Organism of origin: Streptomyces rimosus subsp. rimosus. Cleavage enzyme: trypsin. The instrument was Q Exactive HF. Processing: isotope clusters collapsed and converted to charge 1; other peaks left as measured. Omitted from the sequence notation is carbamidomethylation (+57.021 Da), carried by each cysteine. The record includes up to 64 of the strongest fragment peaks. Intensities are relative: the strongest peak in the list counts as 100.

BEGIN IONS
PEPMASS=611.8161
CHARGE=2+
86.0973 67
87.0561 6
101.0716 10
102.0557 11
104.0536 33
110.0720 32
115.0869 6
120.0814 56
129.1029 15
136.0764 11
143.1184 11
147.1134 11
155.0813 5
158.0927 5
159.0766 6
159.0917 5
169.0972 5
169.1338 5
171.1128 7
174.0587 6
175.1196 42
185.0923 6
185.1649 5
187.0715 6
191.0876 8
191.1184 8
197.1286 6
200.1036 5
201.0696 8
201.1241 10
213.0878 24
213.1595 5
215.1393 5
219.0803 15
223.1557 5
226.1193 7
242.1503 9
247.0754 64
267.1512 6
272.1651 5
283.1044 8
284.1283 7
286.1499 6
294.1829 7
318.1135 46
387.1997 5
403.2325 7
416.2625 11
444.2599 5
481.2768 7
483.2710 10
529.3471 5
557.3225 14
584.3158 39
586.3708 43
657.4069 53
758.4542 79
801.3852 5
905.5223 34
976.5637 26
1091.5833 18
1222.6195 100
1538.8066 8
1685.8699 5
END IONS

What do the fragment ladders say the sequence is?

The uncharged mass of the precursor at m/z 611.8161 (2+) is 1221.618 Da.

y series, C-terminal residue first, counted from water plus a proton (19.018):
y1 175.1196: +156.1018 = R
y3 416.2625: +241.1429 = maybe L/I + Q; order not shown
y4 529.3471: +113.0846 = L/I
y5 586.3708: +57.0237 = G
y6 657.4069: +71.0361 = A
y7 758.4542: +101.0473 = T
y8 905.5223: +147.0681 = F
y9 976.5637: +71.0414 = A
y10 1091.5833: +115.0196 = D
MH+ exceeds the last y ion by 131.04, corresponding to M

b series | from N-terminus | start H+ (1.007):
b2 247.0754: +246.0681 = maybe D + M; order not shown
b3 318.1135: +71.0381 = A

Putting the steps together: MDAFTAGL(241.1429 Da)R. This is not a full sequence. Leu and Ile weigh the same, so both are written L.

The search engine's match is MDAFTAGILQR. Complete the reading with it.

LQ accounts for the 241.1429 gap (calc. 241.143).
Whole peptide: calculated 1221.618 Da, measured 1221.618.

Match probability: 0.99
What each peak is: y(7) 758.4542, Imm-L/I 86.0973, b(2) 247.0754, Imm-F 120.0814, y(6) 657.4069, b(3) 318.1135, y(5) 586.3708, y(1) 175.1196, y(8) 905.5223, Imm-M 104.0536, y(9) 976.5637, y(10) 1091.5833, a(2) 219.0803, internal-GI-CO 143.1184, y(3) 416.2625, Imm-Q 101.0716, internal-LQ 242.1503, internal-GI 171.1128, internal-DA-CO 159.0766, y(2)-NH3 286.1499, internal-DA 187.0715, y(1)-NH3 158.0927, y(4) 529.3471, y(8)-H2O++ 444.2599